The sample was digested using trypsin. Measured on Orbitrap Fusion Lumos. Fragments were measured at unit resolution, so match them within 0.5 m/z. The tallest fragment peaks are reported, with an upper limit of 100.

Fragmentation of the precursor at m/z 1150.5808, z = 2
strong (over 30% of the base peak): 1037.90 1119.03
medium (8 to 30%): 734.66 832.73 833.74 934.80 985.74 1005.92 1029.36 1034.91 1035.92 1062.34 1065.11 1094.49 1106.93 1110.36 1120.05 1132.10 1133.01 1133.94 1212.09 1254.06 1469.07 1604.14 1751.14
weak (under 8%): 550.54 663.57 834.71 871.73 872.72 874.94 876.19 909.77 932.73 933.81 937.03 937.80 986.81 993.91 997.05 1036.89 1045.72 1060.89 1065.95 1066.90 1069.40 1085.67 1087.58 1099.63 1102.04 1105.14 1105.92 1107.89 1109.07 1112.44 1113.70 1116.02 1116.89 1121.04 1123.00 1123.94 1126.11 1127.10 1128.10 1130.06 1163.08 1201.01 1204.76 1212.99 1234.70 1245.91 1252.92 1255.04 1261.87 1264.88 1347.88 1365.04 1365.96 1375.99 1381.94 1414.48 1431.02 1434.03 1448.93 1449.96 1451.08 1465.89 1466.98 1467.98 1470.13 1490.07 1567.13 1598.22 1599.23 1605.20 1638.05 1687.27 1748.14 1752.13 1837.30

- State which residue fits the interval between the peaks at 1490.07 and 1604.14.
  Here the gap is 114.07, a match for asparagine (N) with its residue mass of 114.04.

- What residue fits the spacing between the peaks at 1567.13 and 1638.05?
  Observed difference: 70.92. Matching residue: alanine (A). Residue mass: 71.04.

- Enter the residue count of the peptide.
  19 residues in total.

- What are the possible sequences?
  #1 [Acetyl]-ALPLLM[Oxidation]NNNEFNHALEVFR - 99%

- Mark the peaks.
  m/z 663.57: y5
m/z 734.66: y6
m/z 871.73: y7
m/z 985.74: y8
m/z 1133.01: y9
m/z 1261.87: y10
m/z 1375.99: y11
m/z 1490.07: y12
m/z 1604.14: y13
m/z 1037.90: y17^2
m/z 1094.49: y18^2
m/z 1567.13: b13
m/z 1638.05: b14
m/z 1751.14: y14 or b15
m/z 872.72: y7+i
m/z 986.81: y8+i
m/z 1133.94: y9+i
m/z 1605.20: y13+i

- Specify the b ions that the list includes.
  b13 and b14.

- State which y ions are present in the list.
  y5, y6, y7, y8, y9, y10, y11, y12, y13, y17 and y18.

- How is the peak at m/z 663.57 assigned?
  The ion at m/z 663.57 is y5, corresponding to the last 5 residues (LEVFR), charge 1+.

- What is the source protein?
  Uncharacterized protein (SELMODRAFT_432567, D8T2M8), residues 2 to 20 (not unique: other genes encoding it, 4).